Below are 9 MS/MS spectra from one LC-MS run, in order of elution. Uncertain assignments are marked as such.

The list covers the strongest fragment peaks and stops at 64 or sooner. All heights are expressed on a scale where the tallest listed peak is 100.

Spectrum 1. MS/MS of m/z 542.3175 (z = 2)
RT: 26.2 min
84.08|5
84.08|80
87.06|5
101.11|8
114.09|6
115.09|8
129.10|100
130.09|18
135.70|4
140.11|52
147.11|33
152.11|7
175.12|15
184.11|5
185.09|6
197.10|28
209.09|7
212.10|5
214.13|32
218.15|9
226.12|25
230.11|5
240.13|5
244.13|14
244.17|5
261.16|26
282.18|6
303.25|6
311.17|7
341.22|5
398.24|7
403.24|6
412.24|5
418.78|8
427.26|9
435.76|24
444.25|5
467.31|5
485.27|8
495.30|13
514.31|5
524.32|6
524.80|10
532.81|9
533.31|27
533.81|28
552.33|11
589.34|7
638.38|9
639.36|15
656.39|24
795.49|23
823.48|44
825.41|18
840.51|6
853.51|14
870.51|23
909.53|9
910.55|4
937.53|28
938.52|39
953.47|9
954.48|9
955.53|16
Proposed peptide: GRPK[Propionyl]GSK[Propionyl]NK
Certainty: 90%
Bonds covered: 6 of 8
Assigned peaks:
147.11 y1 +K
261.16 y2 +N
589.34 y5 +GSK[Propionyl]
870.51 y7 +PK[Propionyl]
435.76 y7^2
214.13 b2 +GR
495.30 b4 +PK[Propionyl]
552.33 b5 +G
639.36 b6 +S
823.48 b7 +K[Propionyl]
412.24 b7^2
937.53 b8 +N
129.10 y1-H2O
130.09 y1-NH3
244.13 y2-NH3
197.10 b2-NH3
311.17 b6-H2O^2
403.24 b7-H2O^2
467.31 a4
795.49 a7
909.53 a8
533.31 precursor-H2O^2
533.81 precursor-NH3^2
84.08 imm. K-NH3
87.06 imm. N
101.11 imm. K

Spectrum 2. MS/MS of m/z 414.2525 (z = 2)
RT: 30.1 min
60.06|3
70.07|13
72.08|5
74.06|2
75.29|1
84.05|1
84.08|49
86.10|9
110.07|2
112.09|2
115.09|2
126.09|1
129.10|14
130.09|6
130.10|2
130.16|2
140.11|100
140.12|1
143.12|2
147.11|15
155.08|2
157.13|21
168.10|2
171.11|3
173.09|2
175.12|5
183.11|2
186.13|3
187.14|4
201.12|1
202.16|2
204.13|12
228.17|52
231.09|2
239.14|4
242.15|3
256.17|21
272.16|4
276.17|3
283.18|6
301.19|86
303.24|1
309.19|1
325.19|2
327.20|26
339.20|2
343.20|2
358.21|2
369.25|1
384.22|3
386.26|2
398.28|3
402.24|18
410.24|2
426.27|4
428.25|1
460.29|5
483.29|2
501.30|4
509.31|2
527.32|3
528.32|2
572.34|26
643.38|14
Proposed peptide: K[Propionyl]AAVTPGK
Certainty: 75%
Competing matches: [Propionyl]-KAAVTPGK, probability 15%
These differ only in where the modification sits.
Protein: Nucleolin (NCL, P19338)
Protein positions: 80-87
Assigned peaks (top candidate):
147.11 y1 +K
204.13 y2 +G
301.19 y3 +P
402.24 y4 +T
501.30 y5 +V
572.34 y6 +A
643.38 y7 +A
256.17 b2 +K[Propionyl]A
327.20 b3 +A
426.27 b4 +V
527.32 b5 +T
129.10 y1-H2O
130.09 y1-NH3
186.13 y2-H2O
283.18 y3-H2O
384.22 y4-H2O
483.29 y5-H2O
239.14 b2-NH3
309.19 b3-H2O
509.31 b5-H2O
157.13 a1
228.17 a2
398.28 a4
143.12 internal AV-CO
155.08 internal PG
171.11 internal AV
183.11 internal VT-H2O
201.12 internal VT
272.16 internal AVT
343.20 internal AAVT
70.07 imm. P
72.08 imm. V
74.06 imm. T
84.08 imm. K-NH3

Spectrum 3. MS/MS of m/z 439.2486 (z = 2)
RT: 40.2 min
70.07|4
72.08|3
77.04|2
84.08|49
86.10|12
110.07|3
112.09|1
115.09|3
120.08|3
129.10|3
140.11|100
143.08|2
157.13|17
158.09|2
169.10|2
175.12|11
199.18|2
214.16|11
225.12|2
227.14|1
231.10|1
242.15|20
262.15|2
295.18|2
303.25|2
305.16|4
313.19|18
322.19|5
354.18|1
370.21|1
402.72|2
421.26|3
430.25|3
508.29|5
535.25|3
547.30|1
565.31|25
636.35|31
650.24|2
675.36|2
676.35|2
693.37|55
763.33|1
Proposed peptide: K[Propionyl]GAGSVFR
Certainty: 65%
Competing matches: [Propionyl]-KGAGSVFR, probability 25%
These differ only in where the modification sits.
Protein: Large ribosomal subunit protein uL2 (RPL8, P62917)
Protein positions: 10-17
Assigned peaks (top candidate):
175.12 y1 +R
322.19 y2 +F
421.26 y3 +V
508.29 y4 +S
565.31 y5 +G
636.35 y6 +A
693.37 y7 +G
242.15 b2 +K[Propionyl]G
313.19 b3 +A
370.21 b4 +G
158.09 y1-NH3
305.16 y2-NH3
547.30 y5-H2O
675.36 y7-H2O
676.35 y7-NH3
225.12 b2-NH3
295.18 b3-H2O
157.13 a1
214.16 a2
430.25 precursor-H2O^2
72.08 imm. V
112.09 imm. R-NH3
120.08 imm. F

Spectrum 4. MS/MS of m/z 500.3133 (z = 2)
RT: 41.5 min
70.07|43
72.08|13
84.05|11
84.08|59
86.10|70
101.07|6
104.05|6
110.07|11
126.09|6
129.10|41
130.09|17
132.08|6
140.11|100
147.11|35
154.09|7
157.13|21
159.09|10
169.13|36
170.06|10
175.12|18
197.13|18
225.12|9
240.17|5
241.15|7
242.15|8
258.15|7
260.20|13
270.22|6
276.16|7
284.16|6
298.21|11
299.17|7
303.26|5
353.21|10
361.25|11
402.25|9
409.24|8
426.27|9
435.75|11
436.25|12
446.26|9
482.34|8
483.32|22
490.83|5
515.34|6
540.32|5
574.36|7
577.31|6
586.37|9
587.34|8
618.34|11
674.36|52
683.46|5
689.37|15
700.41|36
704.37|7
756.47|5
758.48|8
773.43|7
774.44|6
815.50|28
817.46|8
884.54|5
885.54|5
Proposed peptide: K[Propionyl]GK[Propionyl]NVTLK
Certainty: 80%
Competing matches: [Propionyl]-KGK[Propionyl]NVTLK, probability 10%
These differ only in where the modification sits.
Protein: Nucleosome assembly protein 1-like 1 (NAP1L1, P55209)
Protein positions: 264-271
Assigned peaks (top candidate):
147.11 y1 +K
260.20 y2 +L
361.25 y3 +T
574.36 y5 +NV
758.48 y6 +K[Propionyl]
815.50 y7 +G
242.15 b2 +K[Propionyl]G
426.27 b3 +K[Propionyl]
540.32 b4 +N
129.10 y1-H2O
130.09 y1-NH3
225.12 b2-NH3
157.13 a1
72.08 imm. V
84.08 imm. K-NH3
86.10 imm. L/I

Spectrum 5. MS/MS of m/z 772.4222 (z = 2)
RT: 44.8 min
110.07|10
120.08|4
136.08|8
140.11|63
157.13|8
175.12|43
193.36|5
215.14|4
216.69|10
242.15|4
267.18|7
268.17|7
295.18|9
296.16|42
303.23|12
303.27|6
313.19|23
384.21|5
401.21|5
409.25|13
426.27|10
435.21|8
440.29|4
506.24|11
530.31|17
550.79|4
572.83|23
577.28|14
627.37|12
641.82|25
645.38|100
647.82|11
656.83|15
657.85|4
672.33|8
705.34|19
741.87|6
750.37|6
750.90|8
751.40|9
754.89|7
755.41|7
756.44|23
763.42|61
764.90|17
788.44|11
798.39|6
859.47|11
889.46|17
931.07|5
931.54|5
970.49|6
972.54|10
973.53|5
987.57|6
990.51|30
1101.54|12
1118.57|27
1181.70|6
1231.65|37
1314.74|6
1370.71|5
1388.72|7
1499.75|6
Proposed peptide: QK[Propionyl]LQTK[Propionyl]QAAMER
Certainty: 90%
Bonds covered: 9 of 11
Protein: Probable rRNA-processing protein EBP2 (EBNA1BP2, Q99848)
Protein positions: 152-163
Assigned peaks:
175.12 y1 +R
435.21 y3 +ME
506.24 y4 +A
577.28 y5 +A
705.34 y6 +Q
889.46 y7 +K[Propionyl]
990.51 y8 +T
1118.57 y9 +Q
1231.65 y10 +L
313.19 b2 +QK[Propionyl]
426.27 b3 +L
1101.54 y9-NH3
295.18 b2-H2O
296.16 b2-NH3
409.25 b3-NH3
763.42 precursor-H2O^2
242.15 internal LQ

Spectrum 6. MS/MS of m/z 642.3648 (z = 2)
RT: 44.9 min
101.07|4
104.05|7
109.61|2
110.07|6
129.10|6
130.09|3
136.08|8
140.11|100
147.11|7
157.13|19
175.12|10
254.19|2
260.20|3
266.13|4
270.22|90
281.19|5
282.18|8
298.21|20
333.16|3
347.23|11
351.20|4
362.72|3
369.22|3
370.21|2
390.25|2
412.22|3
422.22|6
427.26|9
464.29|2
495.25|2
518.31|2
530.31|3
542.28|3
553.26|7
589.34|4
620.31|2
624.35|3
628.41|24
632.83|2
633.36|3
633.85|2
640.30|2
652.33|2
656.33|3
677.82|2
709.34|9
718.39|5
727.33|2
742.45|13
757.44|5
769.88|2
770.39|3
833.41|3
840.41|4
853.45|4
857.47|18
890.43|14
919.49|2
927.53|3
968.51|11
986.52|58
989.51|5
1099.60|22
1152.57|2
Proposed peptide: K[Propionyl]LEDNPK[Propionyl]SLK
Certainty: 90%
Bonds covered: 8 of 9
Protein: Elongation factor 1-alpha 2 (EEF1A2, Q05639)
Protein positions: 386-395
Assigned peaks:
147.11 y1 +K
260.20 y2 +L
347.23 y3 +S
628.41 y5 +PK[Propionyl]
742.45 y6 +N
857.47 y7 +D
986.52 y8 +E
1099.60 y9 +L
298.21 b2 +K[Propionyl]L
427.26 b3 +E
542.28 b4 +D
656.33 b5 +N
129.10 y1-H2O
130.09 y1-NH3
968.51 y8-H2O
281.19 b2-NH3
919.49 b7-H2O
157.13 a1
270.22 a2
633.36 precursor-H2O^2
633.85 precursor-NH3^2
254.19 internal PK[Propionyl]-CO
282.18 internal PK[Propionyl]
351.20 internal PK[Propionyl]S-H2O
369.22 internal PK[Propionyl]S

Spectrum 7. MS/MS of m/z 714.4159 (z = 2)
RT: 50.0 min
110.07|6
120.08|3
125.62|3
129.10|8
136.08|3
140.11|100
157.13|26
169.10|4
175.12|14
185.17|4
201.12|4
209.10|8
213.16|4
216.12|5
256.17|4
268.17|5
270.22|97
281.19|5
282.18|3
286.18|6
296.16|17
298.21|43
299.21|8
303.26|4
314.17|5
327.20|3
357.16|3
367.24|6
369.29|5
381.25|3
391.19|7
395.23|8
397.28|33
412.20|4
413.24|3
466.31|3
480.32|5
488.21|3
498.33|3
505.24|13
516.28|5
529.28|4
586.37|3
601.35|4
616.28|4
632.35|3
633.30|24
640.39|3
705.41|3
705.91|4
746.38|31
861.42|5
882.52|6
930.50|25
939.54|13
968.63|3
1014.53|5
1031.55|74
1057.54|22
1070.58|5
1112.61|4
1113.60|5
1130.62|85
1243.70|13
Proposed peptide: K[Propionyl]LVTK[Propionyl]LQNSER
Certainty: 90%
Bonds covered: 9 of 10
Protein: Nuclear protein 1 (NUPR1, O60356)
Protein positions: 65-75
Assigned peaks:
175.12 y1 +R
391.19 y3 +SE
505.24 y4 +N
633.30 y5 +Q
746.38 y6 +L
930.50 y7 +K[Propionyl]
1031.55 y8 +T
516.28 y8^2
1130.62 y9 +V
1243.70 y10 +L
298.21 b2 +K[Propionyl]L
397.28 b3 +V
498.33 b4 +T
488.21 y4-NH3
1014.53 y8-NH3
1112.61 y9-H2O
1113.60 y9-NH3
281.19 b2-NH3
480.32 b4-H2O
157.13 a1
270.22 a2
369.29 a3
705.41 precursor-H2O^2
185.17 internal LV-CO
201.12 internal VT
213.16 internal LV
268.17 internal TK[Propionyl]-H2O
286.18 internal TK[Propionyl]
705.91 precursor-H2O^2+i

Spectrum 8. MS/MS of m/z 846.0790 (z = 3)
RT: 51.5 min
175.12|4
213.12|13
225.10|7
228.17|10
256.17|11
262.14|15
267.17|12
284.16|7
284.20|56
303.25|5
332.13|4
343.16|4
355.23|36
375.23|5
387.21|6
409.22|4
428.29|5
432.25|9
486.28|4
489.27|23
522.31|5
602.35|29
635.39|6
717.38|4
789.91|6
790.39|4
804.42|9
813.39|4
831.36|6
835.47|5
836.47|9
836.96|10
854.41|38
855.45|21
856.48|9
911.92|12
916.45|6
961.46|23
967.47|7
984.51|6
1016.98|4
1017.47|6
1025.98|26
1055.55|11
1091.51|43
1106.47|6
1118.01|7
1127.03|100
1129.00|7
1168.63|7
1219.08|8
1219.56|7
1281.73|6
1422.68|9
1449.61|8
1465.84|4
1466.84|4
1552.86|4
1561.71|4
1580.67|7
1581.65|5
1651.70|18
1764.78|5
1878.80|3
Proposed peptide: VK[Propionyl]AMEVDERPTEQYSDIGGLDK
Certainty: 90%
Bonds covered: 17 of 21
Protein: 26S proteasome regulatory subunit 6A (PSMC3, P17980)
Protein positions: 172-193
Assigned peaks:
262.14 y2 +DK
375.23 y3 +L
432.25 y4 +G
489.27 y5 +G
602.35 y6 +I
717.38 y7 +D
804.42 y8 +S
967.47 y9 +Y
1422.68 y13
789.91 y14^2 +R
854.41 y15^2 +E
911.92 y16^2 +D
961.46 y17^2 +V
1025.98 y18^2 +E
1091.51 y19^2 +M
1127.03 y20^2 +A
1219.08 y21^2 +K[Propionyl]
284.20 b2 +VK[Propionyl]
355.23 b3 +A
486.28 b4 +M
1016.98 y18-H2O^2
1017.47 y18-NH3^2
1118.01 y20-H2O^2
267.17 b2-NH3
228.17 internal K[Propionyl]A-CO
256.17 internal K[Propionyl]A
332.13 internal AME
343.16 internal DIGG
387.21 internal K[Propionyl]AM

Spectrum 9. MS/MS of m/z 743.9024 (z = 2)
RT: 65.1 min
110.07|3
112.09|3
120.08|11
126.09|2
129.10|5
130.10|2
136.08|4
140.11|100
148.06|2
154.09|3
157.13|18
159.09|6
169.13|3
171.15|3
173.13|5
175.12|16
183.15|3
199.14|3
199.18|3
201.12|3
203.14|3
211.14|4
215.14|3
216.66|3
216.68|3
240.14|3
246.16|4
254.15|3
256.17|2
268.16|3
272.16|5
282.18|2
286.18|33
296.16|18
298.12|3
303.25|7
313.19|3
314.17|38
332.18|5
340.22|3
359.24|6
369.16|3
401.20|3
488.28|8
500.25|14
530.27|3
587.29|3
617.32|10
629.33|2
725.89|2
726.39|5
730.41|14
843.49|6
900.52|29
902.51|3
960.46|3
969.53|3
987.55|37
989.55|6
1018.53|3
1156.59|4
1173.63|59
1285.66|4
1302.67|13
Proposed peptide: K[Propionyl]EWSGLLEELAR
Certainty: 90%
Bonds covered: 11 of 11
Protein: ATP-dependent 6-phosphofructokinase, platelet type (PFKP, Q01813)
Protein positions: 139-150
Assigned peaks:
175.12 y1 +R
246.16 y2 +A
359.24 y3 +L
488.28 y4 +E
617.32 y5 +E
730.41 y6 +L
843.49 y7 +L
900.52 y8 +G
987.55 y9 +S
1173.63 y10 +W
1302.67 y11 +E
314.17 b2 +K[Propionyl]E
500.25 b3 +W
296.16 b2-H2O
157.13 a1
286.18 a2
112.09 imm. R-NH3
159.09 imm. W

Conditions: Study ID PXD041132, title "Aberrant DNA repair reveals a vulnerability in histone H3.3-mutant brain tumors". Taxonomy: Homo sapiens. Conditions of this sample: strain: U2OS; material: cells (histone gel bands from total extract). Proteins were proteolysed with trypsin. Instrument: Q Exactive HF, HCD.